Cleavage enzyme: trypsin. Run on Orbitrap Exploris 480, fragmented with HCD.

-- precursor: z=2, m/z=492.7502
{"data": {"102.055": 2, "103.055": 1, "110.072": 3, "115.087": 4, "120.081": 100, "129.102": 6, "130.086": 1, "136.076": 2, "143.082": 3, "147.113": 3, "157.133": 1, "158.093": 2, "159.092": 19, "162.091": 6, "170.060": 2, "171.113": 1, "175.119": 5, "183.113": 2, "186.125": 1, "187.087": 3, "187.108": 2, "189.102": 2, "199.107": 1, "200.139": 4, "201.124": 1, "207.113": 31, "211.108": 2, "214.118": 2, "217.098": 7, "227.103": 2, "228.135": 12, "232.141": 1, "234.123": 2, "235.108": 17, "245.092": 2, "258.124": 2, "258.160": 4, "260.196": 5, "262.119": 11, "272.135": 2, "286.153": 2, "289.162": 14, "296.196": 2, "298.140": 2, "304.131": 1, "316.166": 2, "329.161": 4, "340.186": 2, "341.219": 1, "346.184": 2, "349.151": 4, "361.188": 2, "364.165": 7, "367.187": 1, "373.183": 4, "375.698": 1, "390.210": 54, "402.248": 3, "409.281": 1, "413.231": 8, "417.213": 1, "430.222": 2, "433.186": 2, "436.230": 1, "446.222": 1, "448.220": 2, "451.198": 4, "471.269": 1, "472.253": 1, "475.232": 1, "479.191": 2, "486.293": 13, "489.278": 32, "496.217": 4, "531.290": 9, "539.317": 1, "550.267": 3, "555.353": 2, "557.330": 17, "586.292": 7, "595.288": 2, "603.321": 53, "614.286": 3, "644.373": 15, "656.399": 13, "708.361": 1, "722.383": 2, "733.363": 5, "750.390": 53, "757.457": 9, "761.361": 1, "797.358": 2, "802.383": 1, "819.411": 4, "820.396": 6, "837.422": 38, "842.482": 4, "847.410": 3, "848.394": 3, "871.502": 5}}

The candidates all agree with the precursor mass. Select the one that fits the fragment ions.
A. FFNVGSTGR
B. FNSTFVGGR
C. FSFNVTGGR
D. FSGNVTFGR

C, FSFNVTGGR.

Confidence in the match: 99%
Ion assignments:
120.08: imm(F)
390.21: y4
603.32: y6
750.39: y7
837.42: y8
489.28: y5
207.11: a2
235.11: b2
289.16: y3
262.12: internal-FN
217.10: b2-H2O
586.29: y6-NH3
364.17: b3-H2O
820.40: y8-NH3
733.36: y7-NH3
175.12: y1
819.41: y8-H2O
373.18: y4-NH3
496.22: b4
349.15: internal-SFN
595.29: b5
183.11: internal-VT-H2O
479.19: b4-NH3
272.14: y3-NH3
448.22: internal-SFNV
158.09: y1-NH3
214.12: internal-NV
361.19: internal-FNV
234.12: internal-FN-CO
471.27: y5-H2O
367.19: y7-NH3^2
186.13: internal-NV-CO
232.14: y2
472.25: y5-NH3
201.12: internal-VT
375.70: y7^2